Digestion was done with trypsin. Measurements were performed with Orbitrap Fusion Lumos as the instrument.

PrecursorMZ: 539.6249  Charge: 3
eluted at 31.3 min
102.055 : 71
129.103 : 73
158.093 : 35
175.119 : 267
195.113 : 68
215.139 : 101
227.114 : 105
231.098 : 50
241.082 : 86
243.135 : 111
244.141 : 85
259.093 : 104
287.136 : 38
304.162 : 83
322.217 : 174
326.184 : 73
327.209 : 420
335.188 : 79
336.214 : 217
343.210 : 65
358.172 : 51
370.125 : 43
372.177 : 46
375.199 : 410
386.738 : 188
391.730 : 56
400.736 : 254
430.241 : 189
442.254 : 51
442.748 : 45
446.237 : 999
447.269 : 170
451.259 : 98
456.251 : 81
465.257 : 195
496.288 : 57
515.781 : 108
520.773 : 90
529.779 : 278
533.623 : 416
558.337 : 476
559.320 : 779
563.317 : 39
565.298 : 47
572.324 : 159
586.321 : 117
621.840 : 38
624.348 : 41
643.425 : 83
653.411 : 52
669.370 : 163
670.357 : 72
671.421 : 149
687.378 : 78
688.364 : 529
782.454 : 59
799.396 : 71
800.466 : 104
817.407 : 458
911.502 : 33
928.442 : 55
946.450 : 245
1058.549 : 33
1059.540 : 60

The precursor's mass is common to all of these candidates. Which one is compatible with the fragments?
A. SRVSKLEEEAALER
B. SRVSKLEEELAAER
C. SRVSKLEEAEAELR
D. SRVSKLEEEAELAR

Answer: B
Tally of matched b and y ions: 20 for A, 22 for B, 16 for C and 19 for D.

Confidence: 99%
Assignments: {"Imm-E": 102.055, "y1-NH3": 158.093, "y1": 175.119, "LE-CO internal": 215.139, "b2-NH3": 227.114, "EE-CO internal": 231.098, "EE-H2O internal": 241.082, "LE internal": 243.135, "b2": 244.141, "EE internal": 259.093, "y2-NH3": 287.136, "y2": 304.162, "b3-NH3": 326.184, "b6-H2O++": 327.209, "b6++": 336.214, "b3": 343.210, "y3-NH3": 358.172, "LEE internal": 372.177, "y3": 375.199, "b7-H2O++": 391.730, "b7++": 400.736, "b4": 430.241, "y4": 446.237, "b8-H2O++": 456.251, "b8++": 465.257, "b9-H2O++": 520.773, "b9++": 529.779, "p-H2O+++": 533.623, "b5": 558.337, "y5": 559.320, "b10++": 586.321, "b11++": 621.840, "a6": 643.425, "b6-H2O": 653.411, "y6-H2O": 670.357, "b6": 671.421, "y6": 688.364, "b7-H2O": 782.454, "y7-H2O": 799.396, "b7": 800.466, "y7": 817.407, "b8-H2O": 911.502, "y8-H2O": 928.442, "y8": 946.450, "b9": 1058.549, "y9": 1059.540}